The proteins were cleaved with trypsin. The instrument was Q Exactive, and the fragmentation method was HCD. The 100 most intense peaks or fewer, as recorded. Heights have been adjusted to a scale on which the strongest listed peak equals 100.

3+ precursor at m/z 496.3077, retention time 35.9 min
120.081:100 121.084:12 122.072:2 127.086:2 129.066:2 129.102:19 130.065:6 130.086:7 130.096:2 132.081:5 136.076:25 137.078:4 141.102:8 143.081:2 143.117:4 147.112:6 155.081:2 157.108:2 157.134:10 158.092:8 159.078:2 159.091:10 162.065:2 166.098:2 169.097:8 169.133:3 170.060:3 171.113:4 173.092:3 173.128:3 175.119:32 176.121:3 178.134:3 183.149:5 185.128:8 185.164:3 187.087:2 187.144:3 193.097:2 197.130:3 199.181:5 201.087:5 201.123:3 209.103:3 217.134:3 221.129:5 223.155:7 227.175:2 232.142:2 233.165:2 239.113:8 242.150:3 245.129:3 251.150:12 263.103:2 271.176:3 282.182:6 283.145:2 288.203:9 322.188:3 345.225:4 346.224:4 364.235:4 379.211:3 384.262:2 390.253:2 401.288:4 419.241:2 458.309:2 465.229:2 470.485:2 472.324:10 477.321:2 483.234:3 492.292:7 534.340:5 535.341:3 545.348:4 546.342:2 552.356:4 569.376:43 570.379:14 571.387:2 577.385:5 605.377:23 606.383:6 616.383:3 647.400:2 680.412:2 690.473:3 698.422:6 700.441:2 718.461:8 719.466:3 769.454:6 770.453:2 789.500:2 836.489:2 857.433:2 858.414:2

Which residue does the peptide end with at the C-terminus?
Arginine (R).

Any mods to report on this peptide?
Modifications to report: none.

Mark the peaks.
175.119: y1
288.203: y2
401.288: y3
472.324: y4
569.376: y5
698.422: y6
769.454: y7
251.150: b2
364.235: b3
477.321: b4
534.340: b5
605.377: b6
718.461: b7
789.500: b8
157.108: y1-H2O
158.092: y1-NH3
271.176: y2-NH3
384.262: y3-NH3
552.356: y5-NH3
680.412: y6-H2O
346.224: b3-H2O
223.155: a2
577.385: a6
242.150: int(LGA)
282.182: int(PAL)
176.121: y1 isotope
535.341: b5 isotope
570.379: y5 isotope
571.387: y5 2nd isotope
606.383: b6 isotope
719.466: b7 isotope
770.453: y7 isotope

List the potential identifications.
HLLLGALAEPALLR
Posterior probability: 99%

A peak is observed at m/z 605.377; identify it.
m/z 605.377 = b6; the first 6 residues (HLLLGA), charge 1+.